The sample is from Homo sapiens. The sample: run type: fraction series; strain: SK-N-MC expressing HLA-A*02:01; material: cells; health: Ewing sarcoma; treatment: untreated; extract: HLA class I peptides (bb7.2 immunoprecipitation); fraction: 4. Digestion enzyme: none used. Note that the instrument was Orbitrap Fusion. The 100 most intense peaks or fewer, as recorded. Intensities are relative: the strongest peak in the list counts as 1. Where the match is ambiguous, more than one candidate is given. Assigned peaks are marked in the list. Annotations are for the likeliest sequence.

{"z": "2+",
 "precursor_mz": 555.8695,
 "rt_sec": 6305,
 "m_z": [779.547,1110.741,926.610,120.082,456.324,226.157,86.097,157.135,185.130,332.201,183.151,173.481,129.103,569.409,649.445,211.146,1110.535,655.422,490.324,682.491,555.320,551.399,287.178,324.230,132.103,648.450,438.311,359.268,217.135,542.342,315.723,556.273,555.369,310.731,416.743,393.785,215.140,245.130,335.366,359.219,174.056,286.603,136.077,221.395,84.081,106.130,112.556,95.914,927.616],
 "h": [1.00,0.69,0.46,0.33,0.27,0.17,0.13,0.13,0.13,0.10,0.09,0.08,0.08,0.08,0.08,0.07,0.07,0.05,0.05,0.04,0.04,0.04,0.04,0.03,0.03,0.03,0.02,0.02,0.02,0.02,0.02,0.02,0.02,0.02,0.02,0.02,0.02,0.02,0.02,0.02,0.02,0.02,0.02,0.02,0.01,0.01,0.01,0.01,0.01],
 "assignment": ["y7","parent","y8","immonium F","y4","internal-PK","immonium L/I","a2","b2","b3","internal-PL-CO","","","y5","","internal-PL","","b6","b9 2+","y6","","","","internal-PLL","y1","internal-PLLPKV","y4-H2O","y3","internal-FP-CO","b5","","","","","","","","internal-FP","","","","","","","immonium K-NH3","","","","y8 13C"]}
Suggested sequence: ALFPLLPKVL, 0.99
Formula: C57H95N11O11
Calculated monoisotopic mass: 1109.7213 Da
Precursor error: +2.9 ppm
Cleavages seen: 7 of 9
Source protein: E3 SUMO-protein ligase ZBED1 (ZBED1, O96006)
Protein's organism: Homo sapiens
Precursor neutral mass: 1109.724 Da